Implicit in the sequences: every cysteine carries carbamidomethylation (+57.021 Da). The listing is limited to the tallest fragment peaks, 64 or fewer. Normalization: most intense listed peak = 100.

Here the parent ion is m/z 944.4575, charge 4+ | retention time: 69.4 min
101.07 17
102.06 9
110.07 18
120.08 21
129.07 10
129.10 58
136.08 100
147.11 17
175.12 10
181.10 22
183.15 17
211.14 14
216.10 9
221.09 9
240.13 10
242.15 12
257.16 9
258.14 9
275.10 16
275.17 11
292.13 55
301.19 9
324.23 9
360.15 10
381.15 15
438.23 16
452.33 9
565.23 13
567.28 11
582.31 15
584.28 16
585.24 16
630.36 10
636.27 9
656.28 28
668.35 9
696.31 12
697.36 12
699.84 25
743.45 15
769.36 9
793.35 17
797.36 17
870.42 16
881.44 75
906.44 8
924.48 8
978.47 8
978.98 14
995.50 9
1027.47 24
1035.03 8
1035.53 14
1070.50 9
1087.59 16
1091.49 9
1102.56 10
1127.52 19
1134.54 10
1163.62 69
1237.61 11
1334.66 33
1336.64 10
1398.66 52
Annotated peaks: 147.11 is y1+ | 275.17 is y2+ | 438.23 is y3+ | 567.28 is y4+ | 696.31 is y5+ | 797.36 is y6+ | 1091.49 is y8+ | 1398.66 is y11+ | 699.84 is y11++ | 1027.47 is y17++ | 1134.54 is y19++ | 292.13 is b2+ | 630.36 is b5+ | 743.45 is b6+ | 1087.59 is b9+ | 1237.61 is b22++ | 129.10 is y1-H2O+ | 257.16 is y2-H2O+ | 258.14 is y2-NH3+ | 1334.66 is y11-CH4SO+ | 275.10 is b2-NH3+ | 242.15 is internal IAG | 324.23 is internal PII | 381.15 is internal HQD | 452.33 is internal KPII | 101.07 is Imm-Q | 102.06 is Imm-E | 110.07 is Imm-H | 120.08 is Imm-F | 136.08 is Imm-Y
Ranked matches:
- YQKPIIQSEYGAETIAGFHQDPPLM(ox)FTEEYQK (probable)
Matched intensity: 54%
Backbone bonds with an ion: 15 of 31
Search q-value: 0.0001
From protein: Beta-glucuronidase (GUSB, P08236)
Observed mass: 3773.801 Da

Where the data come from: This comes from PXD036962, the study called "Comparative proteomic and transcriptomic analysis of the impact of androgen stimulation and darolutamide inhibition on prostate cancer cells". Organism(s): Homo sapiens. VCaP cells lysed in 5% SDS, trypsin digestion (S-trap), high-pH reverse phase fractionation into 6 fractions, 2 h nanoLC-MS/MS on Q Exactive Plus, label-free quantification with MaxQuant. Recorded for this sample: strain: VCaP; material: prostate cancer cell line. Enzyme used for proteolysis: trypsin. The fragmentation method was HCD, and the measurements were made on Q Exactive Plus.